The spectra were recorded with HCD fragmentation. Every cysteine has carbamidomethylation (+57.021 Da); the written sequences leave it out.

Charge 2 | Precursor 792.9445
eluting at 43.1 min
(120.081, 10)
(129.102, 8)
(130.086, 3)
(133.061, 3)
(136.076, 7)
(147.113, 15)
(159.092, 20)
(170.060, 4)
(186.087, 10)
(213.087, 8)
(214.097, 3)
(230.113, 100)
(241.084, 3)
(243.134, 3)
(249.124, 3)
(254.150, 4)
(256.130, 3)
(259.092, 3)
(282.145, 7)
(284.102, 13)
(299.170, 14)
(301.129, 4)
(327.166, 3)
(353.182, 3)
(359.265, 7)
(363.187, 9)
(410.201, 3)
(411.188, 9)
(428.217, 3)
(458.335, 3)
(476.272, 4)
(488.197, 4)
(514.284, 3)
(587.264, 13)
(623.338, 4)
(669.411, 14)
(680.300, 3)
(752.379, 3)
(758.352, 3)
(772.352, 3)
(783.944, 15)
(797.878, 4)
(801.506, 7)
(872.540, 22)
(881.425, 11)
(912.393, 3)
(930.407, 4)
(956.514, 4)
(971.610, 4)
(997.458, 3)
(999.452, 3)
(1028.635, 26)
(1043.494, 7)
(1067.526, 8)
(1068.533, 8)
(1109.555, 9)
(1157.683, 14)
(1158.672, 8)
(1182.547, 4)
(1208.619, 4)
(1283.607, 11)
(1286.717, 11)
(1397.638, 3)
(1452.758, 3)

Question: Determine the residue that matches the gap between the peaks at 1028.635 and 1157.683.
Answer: Spacing 129.048 -> glutamate (E), residue mass 129.043.

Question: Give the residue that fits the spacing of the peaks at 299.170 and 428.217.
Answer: The spacing of 129.047 matches glutamate (E), whose residue mass is 129.043.

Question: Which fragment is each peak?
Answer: y10 at 1028.64; y8 at 872.54; prec-H2O^2 at 783.94; y1 at 147.11; b3 at 299.17; y11 at 1157.68; y12 at 1286.72; b2 at 186.09; b11-H2O at 1109.56; b4-NH3 at 411.19; y1-H2O at 129.10; y7 at 801.51; b3-NH3 at 282.15; y3 at 359.27; y9 at 971.61; b12-H2O at 1208.62; y1-NH3 at 130.09; b10-NH3 at 997.46; b4 at 428.22; b4-H2O at 410.20; y4 at 458.34

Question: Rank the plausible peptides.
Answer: QGLEEGVAETLVLVK (0.99)
Likely co-fragmented peptide: WNTDSVEEFLSEK [z=2] - b2 at 301.13; y3 at 363.19; y4 at 476.27; y5 at 623.34; y6 at 752.38; y7 at 881.43; y9 at 1067.53; y10 at 1182.55; y11 at 1283.61; y12 at 1397.64